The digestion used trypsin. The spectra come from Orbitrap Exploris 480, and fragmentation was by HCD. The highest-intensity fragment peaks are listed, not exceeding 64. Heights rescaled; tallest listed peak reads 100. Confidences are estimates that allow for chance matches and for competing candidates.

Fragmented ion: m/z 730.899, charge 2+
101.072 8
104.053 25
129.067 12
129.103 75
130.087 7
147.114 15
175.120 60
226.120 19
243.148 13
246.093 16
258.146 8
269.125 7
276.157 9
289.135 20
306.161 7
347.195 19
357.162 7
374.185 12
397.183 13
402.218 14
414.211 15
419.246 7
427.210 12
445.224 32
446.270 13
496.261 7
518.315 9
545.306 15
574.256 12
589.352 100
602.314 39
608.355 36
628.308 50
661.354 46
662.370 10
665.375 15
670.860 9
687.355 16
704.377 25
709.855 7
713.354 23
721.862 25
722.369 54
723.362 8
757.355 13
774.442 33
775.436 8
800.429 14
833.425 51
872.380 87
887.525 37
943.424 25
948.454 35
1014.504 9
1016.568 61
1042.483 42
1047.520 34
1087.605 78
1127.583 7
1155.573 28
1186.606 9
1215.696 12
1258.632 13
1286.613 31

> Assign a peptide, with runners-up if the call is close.
MNKAELISQVAEK [high]

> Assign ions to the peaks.
101.072,immonium Q
104.053,immonium M
129.103,y1-H2O
130.087,y1-NH3
147.114,y1
246.093,b2
258.146,y2-H2O
276.157,y2
347.195,y3
357.162,b3-NH3
374.185,b3
427.210,b4-H2O
445.224,b4
608.355,y11²⁺
661.354,y6
665.375,y12²⁺
687.355,b6
774.442,y7
800.429,b7
887.525,y8
1016.568,y9
1087.605,y10
1215.696,y11